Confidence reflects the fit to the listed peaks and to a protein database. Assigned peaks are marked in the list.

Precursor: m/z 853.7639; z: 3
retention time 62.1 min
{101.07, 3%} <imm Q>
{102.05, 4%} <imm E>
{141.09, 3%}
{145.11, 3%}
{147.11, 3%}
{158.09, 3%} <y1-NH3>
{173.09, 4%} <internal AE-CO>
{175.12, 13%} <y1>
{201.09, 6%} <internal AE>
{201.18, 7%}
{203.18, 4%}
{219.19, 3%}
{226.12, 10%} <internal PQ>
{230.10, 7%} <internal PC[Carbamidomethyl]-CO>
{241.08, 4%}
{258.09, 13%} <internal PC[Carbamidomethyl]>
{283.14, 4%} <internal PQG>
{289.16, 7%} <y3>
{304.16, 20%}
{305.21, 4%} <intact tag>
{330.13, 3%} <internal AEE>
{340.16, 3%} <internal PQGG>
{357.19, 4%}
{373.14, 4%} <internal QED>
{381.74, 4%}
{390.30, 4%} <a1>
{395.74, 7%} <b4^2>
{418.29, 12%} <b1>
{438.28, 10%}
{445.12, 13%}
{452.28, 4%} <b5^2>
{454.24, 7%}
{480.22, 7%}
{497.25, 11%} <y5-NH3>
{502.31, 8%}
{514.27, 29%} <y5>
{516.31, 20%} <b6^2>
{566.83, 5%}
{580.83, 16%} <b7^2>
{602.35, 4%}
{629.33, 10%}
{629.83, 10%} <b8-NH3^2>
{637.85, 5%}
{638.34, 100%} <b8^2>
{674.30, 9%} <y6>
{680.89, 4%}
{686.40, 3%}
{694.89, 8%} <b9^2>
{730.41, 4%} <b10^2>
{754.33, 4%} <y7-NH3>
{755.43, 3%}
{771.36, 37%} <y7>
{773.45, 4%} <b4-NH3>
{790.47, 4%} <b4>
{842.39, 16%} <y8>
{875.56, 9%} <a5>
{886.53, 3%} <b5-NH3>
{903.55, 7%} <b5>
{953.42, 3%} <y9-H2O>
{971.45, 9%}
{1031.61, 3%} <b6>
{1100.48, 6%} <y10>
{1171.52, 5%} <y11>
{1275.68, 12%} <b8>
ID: [iTRAQ8plex]-IRESIQEDLAEEAPC[Carbamidomethyl]PQGGR (very high)
Mass error: -0.1 ppm
Cleavages seen: 14 of 19
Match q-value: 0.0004
From protein: Phosphatidylinositol 3,4,5-trisphosphate 5-phosphatase 2 (Inppl1, Q9WVR3)
Neutral mass: 2558.270 Da

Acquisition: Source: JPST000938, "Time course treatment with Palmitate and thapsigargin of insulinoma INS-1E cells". Organism(s): Rattus rattus. Experimental condition: material: INS-1E insulinoma cells; strain: INS-1E. The digest was prepared with trypsin. Spectra were acquired by HCD fragmentation; the instrument was LTQ Orbitrap Velos.